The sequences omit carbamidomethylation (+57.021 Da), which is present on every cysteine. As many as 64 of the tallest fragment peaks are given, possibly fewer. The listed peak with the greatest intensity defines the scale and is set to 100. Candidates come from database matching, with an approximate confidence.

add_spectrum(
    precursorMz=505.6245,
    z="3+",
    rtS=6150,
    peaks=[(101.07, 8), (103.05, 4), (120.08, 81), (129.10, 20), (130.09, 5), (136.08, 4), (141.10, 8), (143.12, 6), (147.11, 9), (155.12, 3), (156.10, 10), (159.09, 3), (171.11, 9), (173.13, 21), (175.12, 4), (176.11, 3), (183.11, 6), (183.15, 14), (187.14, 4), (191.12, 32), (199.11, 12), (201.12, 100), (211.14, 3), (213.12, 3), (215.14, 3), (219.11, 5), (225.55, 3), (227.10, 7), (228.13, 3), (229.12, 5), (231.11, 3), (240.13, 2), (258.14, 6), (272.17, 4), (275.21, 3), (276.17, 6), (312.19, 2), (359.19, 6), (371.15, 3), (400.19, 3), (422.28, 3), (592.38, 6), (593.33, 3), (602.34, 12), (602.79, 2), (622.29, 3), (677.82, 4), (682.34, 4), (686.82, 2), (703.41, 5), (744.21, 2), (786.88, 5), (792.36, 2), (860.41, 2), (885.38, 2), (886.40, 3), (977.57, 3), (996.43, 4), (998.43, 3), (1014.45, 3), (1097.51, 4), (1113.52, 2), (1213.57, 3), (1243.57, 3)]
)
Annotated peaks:
  147.11 y1 +K
  275.21 y2 +K
  422.28 y3 +F
  592.38 y5 +GI
  977.57 y9
  602.34 y11++ +PE
  199.11 b2 +TP
  312.19 b3 +I
  682.34 b7
  129.10 y1-H2O
  130.09 y1-NH3
  703.41 y6-NH3
  593.33 y11-H2O++
  171.11 a2
  240.13 int SGL-H2O
  258.14 int SGL
  371.15 int PESG
  101.07 immonium Q
  120.08 immonium F
ID: TPIPESGLQGIFKK - very high
Modified residues: none; Formula: C70H115N17O20; Bonds covered: 8 of 13; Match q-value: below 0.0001; Neutral mass: 1513.852 Da; Order not fixed by the main ion series: T1-P2, P4-E5, S6-G7, L8-Q9, G10-I11

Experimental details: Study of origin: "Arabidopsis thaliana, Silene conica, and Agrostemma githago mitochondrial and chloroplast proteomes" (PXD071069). The protein sample was treated with trypsin for digestion. Mass spectrometer Q Exactive HF, fragmentation HCD.